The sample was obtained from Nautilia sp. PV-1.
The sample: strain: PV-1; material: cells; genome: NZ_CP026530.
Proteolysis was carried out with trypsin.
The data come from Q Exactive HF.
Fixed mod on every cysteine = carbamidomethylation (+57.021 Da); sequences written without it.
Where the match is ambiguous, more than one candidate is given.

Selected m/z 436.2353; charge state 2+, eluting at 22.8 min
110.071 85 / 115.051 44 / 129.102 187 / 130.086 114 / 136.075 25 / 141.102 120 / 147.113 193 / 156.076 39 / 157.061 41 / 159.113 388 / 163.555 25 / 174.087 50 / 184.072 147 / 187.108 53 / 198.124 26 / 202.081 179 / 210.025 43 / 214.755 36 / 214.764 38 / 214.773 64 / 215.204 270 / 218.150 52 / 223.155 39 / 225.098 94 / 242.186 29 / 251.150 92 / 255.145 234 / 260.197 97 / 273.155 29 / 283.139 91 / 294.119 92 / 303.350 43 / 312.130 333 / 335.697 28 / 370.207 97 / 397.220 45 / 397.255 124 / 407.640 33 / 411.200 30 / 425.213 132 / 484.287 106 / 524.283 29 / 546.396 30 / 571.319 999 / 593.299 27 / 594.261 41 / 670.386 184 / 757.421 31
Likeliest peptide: GGSVSSHIK [very high]
Modified residues: none
Elemental formula: C36H62N12O13
Calculated mass: 870.4559 Da
Mass error: +0.1 ppm
Intensity explained: 77%
Protein match: Indolepyruvate oxidoreductase subunit IorB (NAMH_0991, B9L9T3)
Neutral mass: 870.456 Da
Order taken from the database: none
Ions assigned:
imm. H 110.071
b(2)+ 115.051
y(1)-H2O+ 129.102
y(1)-NH3+ 130.086
y(1)+ 147.113
internal-SV-CO 159.113
a(3)+ 174.087
b(3)-H2O+ 184.072
internal-SV 187.108
b(3)+ 202.081
internal-HI-CO 223.155
internal-SH 225.098
y(2)-H2O+ 242.186
internal-HI 251.150
y(2)+ 260.197
b(4)-H2O+ 283.139
internal-SSH-H2O 294.119
internal-SSH 312.130
y(6)++ 335.697
y(7)-H2O++ 370.207
y(3)+ 397.255
internal-VSSH 411.200
internal-SSHI 425.213
y(4)+ 484.287
y(5)+ 571.319
b(7)-H2O+ 594.261
y(6)+ 670.386
y(7)+ 757.421